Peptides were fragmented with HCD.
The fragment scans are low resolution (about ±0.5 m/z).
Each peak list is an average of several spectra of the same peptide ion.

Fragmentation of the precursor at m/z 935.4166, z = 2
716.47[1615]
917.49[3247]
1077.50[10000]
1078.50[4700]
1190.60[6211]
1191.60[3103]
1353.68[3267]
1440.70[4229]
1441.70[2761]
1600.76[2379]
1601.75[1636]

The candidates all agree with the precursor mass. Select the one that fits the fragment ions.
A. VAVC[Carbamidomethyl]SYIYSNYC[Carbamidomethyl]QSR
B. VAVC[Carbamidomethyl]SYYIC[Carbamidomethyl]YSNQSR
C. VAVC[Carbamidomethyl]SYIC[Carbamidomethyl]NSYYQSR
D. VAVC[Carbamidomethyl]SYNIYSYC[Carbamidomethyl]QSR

C. Matching the b and y ions to the spectrum gives 5 for A, 4 for B, 7 for C and 4 for D.

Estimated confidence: firm, 99%
Peaks accounted for: 716.47 y5, 917.49 y7, 1077.50 y8, 1190.60 y9, 1353.68 y10, 1440.70 y11, 1600.76 y12, 1078.50 y8 M+1, 1191.60 y9 M+1, 1441.70 y11 M+1, 1601.75 y12 M+1